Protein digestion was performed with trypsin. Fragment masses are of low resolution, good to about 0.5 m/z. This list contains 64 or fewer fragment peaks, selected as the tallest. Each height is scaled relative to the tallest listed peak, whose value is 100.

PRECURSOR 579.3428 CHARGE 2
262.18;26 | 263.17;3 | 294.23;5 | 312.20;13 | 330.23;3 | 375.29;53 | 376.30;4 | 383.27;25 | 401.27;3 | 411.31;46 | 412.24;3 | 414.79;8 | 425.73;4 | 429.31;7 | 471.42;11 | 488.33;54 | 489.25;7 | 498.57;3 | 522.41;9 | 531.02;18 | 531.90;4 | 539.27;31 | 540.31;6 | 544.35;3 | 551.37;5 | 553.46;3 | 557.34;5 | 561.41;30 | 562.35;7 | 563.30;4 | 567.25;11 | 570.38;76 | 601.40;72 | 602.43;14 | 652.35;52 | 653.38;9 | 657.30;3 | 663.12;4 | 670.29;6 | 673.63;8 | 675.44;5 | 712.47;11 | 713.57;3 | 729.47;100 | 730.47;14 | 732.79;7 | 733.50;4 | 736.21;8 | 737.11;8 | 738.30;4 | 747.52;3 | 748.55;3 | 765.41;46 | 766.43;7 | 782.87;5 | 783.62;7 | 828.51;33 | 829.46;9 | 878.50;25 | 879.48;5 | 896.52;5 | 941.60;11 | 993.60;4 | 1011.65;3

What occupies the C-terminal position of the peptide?
It is lysine (K).

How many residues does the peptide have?
Residues: 10.

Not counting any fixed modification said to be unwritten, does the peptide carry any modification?
None to report.

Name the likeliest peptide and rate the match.
ESIVQLLLDK 0.99

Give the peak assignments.
y6+ (729.47), precursor-H2O++ (570.38), y5+ (601.40), y4+ (488.33), y3+ (375.29), b6-H2O+ (652.35), b7-H2O+ (765.41), b4-H2O+ (411.31), y7+ (828.51), b5-H2O+ (539.27), y2+ (262.18), b8-H2O+ (878.50), y5+ M+1 (602.43), y6+ M+1 (730.47), b3-H2O+ (312.20), y8+ (941.60), y6-NH3+ (712.47), y8++ (471.42), y7+ M+1 (829.46), y7++ (414.79), y4+ M+1 (489.25), b7+ (783.62), b4+ (429.31), b6+ (670.29), b8+ (896.52), b5+ (557.34), b9-H2O+ (993.60), y3+ M+1 (376.30), y6-NH3+ M+1 (713.57), b3+ (330.23), a4+ (401.27)

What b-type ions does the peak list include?
b3, b4, b5, b6, b7 and b8.

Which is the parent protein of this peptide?
Ankyrin-1 (CGI_10012020, K1PQ35), residues 875 to 884.

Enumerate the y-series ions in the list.
y2, y3, y4, y5, y6, y7 and y8.